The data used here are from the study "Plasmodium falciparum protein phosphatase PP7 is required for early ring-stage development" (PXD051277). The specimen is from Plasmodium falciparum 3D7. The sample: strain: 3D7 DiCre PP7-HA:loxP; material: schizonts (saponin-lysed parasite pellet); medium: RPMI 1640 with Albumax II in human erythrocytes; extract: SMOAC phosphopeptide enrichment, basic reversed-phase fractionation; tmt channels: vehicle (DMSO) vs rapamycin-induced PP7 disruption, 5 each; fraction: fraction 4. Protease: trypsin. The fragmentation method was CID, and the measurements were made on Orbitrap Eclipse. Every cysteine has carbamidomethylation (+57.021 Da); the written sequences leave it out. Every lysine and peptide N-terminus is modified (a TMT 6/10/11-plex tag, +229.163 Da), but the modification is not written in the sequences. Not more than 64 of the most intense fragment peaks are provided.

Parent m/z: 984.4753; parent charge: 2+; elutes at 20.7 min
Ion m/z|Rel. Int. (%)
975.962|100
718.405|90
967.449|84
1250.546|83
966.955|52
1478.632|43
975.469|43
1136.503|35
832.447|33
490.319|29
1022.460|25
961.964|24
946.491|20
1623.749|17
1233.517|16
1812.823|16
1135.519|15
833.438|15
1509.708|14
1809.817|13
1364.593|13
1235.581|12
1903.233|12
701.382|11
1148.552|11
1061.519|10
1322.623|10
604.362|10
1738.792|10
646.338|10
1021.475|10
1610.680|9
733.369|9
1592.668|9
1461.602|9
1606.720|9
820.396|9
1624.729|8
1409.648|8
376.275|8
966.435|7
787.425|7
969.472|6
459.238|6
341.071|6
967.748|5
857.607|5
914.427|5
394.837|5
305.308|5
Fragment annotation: 376.275 y(1)+, 490.319 y(2)+, 604.362 y(3)+, 646.338 b(4)+, 701.382 y(4)-NH3+, 718.405 y(4)+, 733.369 b(5)+, 820.396 b(6)+, 832.447 y(5)+, 946.491 y(6)+, 975.469 prec-H2O++, 975.962 prec-NH3++, 1022.460 b(8)+, 1061.519 y(7)+, 1136.503 b(9)+, 1148.552 y(8)+, 1233.517 b(10)-NH3+, 1235.581 y(9)+, 1250.546 b(10)+, 1322.623 y(10)+, 1364.593 b(11)+, 1409.648 y(11)+, 1461.602 b(12)-NH3+, 1478.632 b(12)+, 1592.668 b(13)+, 1606.720 y(13)-H2O+, 1624.729 y(13)+
Top candidate: NNTSSSSN(+0.98)NNNNNK, probability 75%; NNTSSSSNNN(+0.98)NNNK, probability 20%
Species: Plasmodium falciparum; Observed mass: 1966.936 Da